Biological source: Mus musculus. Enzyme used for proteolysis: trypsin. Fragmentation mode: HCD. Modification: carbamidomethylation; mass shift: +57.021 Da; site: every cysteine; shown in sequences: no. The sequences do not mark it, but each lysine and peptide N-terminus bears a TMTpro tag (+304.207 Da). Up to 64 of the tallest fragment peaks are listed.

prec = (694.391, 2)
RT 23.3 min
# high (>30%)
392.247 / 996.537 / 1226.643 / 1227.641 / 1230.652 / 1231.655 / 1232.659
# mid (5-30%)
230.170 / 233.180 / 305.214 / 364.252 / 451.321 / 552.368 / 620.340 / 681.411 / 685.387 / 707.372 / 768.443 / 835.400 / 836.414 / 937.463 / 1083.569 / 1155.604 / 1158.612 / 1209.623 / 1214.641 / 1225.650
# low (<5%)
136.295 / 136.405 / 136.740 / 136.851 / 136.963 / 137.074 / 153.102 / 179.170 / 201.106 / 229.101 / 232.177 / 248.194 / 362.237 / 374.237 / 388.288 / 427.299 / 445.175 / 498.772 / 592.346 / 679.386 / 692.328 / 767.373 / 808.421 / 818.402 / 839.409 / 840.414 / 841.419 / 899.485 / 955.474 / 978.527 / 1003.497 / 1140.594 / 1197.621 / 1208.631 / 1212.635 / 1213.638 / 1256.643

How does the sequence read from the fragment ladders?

A neutral mass of 1386.767 Da follows from the precursor at m/z 694.391 with charge 2+.

The y ladder begins at 19.018 (water plus a proton) and is read from the C-terminus:
y1 451.321: +432.303 = K(+304.21)
y2 552.368: +101.047 = T
y3 681.411: +129.043 = E
y4 768.443: +87.032 = S
y5 899.485: +131.042 = M
y6 996.537: +97.052 = P
Remainder from the last y ion to MH+: 391.24 = S with the terminal +304.21

The b-ion series, read from the N-terminus, with a start of 1.007 (one proton):
b1 392.247: +391.240 = S with the terminal +304.21
b3 620.340: +228.093 = a gap that could be D + L/I, or E + V, or M + P, or N + N
b4 707.372: +87.032 = S
b5 836.414: +129.042 = E
b6 937.463: +101.049 = T
Gap between the last b ion and the whole peptide (MH+, less water): 432.30 = K(+304.21)

Match = SPMSETK, mass (calc.) = 1386.767 Da.

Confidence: very strong
Ions assigned:
201.106: internal PM-CO
229.101: internal PM
305.214: intact tag
364.252: a1
392.247: b1
445.175: internal PMSE
451.321: y1
498.772: y6^2
552.368: y2
592.346: a3
620.340: b3
681.411: y3
685.387: prec-H2O^2
707.372: b4
768.443: y4
808.421: a5
818.402: b5-H2O
836.414: b5
899.485: y5
937.463: b6
978.527: y6-H2O
996.537: y6